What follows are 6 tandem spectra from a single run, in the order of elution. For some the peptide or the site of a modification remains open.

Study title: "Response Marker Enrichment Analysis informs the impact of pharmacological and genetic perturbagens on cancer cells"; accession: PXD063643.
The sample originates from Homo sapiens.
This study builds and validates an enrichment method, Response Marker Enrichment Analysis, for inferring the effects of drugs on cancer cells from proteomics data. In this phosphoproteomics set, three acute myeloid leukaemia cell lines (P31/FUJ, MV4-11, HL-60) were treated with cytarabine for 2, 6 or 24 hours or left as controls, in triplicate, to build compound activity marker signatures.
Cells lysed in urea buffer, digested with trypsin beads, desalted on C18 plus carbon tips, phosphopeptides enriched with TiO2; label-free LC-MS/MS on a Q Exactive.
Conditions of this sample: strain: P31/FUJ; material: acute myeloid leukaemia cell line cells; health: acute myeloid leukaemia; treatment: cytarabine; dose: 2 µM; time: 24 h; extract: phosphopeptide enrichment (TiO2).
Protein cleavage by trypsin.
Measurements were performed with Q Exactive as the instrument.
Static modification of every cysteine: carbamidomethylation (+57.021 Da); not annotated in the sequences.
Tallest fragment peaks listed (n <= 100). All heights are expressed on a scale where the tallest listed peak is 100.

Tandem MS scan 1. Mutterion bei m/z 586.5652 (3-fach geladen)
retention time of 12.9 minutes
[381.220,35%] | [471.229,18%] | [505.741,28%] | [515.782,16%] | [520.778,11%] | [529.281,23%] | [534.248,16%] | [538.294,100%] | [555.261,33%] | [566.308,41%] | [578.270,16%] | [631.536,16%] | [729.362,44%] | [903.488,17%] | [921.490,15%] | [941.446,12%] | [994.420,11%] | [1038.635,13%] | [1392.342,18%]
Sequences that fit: {"ADM[Oxidation]TASGS[Phospho]PDYGQPHK": 0.90}
Explained peaks: 381.220 -> y3, 566.308 -> y5, 729.362 -> y6, 941.446 -> y8, 471.229 -> y8++, 505.741 -> y9-H3PO4++, 534.248 -> y10-H3PO4++

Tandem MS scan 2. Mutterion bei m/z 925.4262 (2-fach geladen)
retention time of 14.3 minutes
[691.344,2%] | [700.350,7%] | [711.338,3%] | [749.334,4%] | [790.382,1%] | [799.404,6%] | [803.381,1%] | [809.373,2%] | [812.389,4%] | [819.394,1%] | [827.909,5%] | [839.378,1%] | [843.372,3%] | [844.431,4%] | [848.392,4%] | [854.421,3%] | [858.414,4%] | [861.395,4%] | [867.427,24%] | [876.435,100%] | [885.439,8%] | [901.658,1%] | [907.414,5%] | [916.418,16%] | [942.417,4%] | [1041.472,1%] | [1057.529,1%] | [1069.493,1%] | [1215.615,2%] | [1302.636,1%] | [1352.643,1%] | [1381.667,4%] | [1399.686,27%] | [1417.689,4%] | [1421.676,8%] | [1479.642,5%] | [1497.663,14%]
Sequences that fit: {"PGPTPSGTNVGSSGRS[Phospho]PSK": 0.90}
Explained peaks: 942.417 -> y9, 1041.472 -> y10, 1497.663 -> y15, 749.334 -> y15++, 848.392 -> y17++, 809.373 -> b9, 1352.643 -> b15, 844.431 -> y9-H3PO4, 1057.529 -> y11-H3PO4, 1215.615 -> y13-H3PO4, 1302.636 -> y14-H3PO4, 1399.686 -> y15-H3PO4, 1479.642 -> y15-H2O, 700.350 -> y15-H3PO4++, 799.404 -> y17-H3PO4++, 839.378 -> y17-H2O++, 827.909 -> y18-H3PO4++, 1421.676 -> b16-H3PO4, 711.338 -> b16-H3PO4++, 803.381 -> b18-H3PO4++, 843.372 -> b18-H2O++, 876.435 -> precursor-H3PO4++, 916.418 -> precursor-H2O++

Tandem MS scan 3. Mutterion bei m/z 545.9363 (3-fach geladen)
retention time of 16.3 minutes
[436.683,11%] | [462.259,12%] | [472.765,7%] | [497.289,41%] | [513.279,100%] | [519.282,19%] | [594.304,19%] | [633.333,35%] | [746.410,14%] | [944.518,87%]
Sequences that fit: {"RPRDS[Phospho]PTLSNSGIR": 0.60}
Explained peaks: 633.333 -> y6, 746.410 -> y7, 944.518 -> y9, 472.765 -> y9++, 594.304 -> b5-H3PO4, 513.279 -> precursor-H3PO4+++

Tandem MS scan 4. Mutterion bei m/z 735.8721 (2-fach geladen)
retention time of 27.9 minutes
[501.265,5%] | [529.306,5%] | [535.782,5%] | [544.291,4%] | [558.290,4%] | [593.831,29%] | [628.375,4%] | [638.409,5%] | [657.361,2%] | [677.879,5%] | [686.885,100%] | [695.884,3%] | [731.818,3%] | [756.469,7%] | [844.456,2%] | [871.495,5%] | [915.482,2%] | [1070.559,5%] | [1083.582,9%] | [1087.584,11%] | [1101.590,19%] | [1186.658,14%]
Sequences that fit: {"SVVS[Phospho]FDKVKEPR": 0.99}
Explained peaks: 529.306 -> y4, 628.375 -> y5, 756.469 -> y6, 871.495 -> y7, 501.265 -> y8-NH3++, 1087.584 -> y9-H3PO4, 544.291 -> y9-H3PO4++, 1186.658 -> y10-H3PO4, 593.831 -> y10-H3PO4++, 844.456 -> b8-H3PO4, 1101.590 -> b10-H3PO4, 686.885 -> precursor-H3PO4++

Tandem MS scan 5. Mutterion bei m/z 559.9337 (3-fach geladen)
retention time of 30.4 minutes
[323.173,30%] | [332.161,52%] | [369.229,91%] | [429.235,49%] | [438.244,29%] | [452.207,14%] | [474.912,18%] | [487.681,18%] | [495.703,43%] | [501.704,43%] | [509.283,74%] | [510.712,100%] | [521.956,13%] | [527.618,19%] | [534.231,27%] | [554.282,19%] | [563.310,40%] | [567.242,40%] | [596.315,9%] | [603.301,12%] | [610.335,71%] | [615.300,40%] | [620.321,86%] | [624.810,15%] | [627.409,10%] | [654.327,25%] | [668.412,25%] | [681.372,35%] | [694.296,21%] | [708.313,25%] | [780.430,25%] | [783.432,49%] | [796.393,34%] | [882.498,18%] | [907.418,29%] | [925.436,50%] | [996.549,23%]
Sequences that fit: {"AS[Phospho]SLNENVDHSALLK": 0.55, "ASS[Phospho]LNENVDHSALLK": 0.35}
Localization is not certain.
Explained peaks (first sequence): 668.412 -> y6, 783.432 -> y7, 882.498 -> y8, 996.549 -> y9, 563.310 -> y10++, 620.321 -> y11++

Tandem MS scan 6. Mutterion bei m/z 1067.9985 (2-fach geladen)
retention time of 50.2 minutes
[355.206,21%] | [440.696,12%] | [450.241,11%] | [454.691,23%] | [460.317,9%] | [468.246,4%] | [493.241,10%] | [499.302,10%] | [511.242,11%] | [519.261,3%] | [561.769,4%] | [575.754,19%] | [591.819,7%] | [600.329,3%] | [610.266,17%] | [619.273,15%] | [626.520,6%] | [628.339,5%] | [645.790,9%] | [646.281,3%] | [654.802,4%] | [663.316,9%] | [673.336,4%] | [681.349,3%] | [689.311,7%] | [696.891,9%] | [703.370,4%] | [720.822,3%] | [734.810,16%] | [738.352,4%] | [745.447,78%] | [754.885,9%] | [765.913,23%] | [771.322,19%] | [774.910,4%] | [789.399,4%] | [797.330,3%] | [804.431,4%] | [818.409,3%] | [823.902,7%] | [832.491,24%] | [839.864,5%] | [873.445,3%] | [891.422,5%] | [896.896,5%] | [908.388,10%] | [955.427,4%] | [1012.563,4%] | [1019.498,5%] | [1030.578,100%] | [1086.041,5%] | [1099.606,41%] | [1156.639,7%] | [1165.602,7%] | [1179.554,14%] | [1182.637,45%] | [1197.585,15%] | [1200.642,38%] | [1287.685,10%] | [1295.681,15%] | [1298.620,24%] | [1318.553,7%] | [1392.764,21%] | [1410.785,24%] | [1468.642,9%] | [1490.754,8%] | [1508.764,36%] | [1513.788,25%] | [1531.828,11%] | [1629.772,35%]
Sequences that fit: {"TATVSS[Phospho]PLTS[Phospho]PTSPSTLSLK": 0.60, "TAT[Phospho]VSSPLTS[Phospho]PTSPSTLSLK": 0.15, "TATVS[Phospho]SPLTS[Phospho]PTSPSTLSLK": 0.05, "T[Phospho]ATVSSPLTS[Phospho]PTSPSTLSLK": 0.05}
Localization is not certain.
Explained peaks (first sequence): 460.317 -> y4, 745.447 -> y7, 832.491 -> y8, 1030.578 -> y10, 1197.585 -> y11, 1298.620 -> y12, 1508.764 -> y14, 754.885 -> y14++, 1012.563 -> y10-H2O, 1099.606 -> y11-H3PO4, 1179.554 -> y11-H2O, 1200.642 -> y12-H3PO4, 1410.785 -> y14-H3PO4, 1490.754 -> y14-H2O, 789.399 -> y15-H3PO4++